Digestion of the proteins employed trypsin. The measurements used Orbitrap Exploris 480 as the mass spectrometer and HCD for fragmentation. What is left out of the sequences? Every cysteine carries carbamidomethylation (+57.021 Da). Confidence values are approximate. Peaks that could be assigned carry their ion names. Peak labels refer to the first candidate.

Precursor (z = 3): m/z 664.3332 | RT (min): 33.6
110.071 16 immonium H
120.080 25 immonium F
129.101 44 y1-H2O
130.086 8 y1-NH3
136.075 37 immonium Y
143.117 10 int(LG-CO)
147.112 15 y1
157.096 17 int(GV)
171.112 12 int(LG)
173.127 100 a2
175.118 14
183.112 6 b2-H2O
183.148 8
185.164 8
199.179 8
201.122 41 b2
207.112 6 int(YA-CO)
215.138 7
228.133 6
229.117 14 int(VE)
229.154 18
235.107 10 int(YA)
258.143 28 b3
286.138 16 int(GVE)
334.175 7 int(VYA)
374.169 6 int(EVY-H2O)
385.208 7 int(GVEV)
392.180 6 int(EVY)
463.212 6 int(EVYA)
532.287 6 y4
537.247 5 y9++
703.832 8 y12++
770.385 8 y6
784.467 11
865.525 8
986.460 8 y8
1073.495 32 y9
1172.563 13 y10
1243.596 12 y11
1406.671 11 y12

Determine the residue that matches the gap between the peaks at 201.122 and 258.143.
Gap: 57.021 | Match: glycine (G) | Residue mass: 57.021

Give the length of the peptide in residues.
Number of residues: 18.

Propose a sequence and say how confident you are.
- SLGVEVYAVSTDTHFTHK: very strong, 99%

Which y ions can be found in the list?
y1, y4, y6, y8, y9, y10, y11 and y12.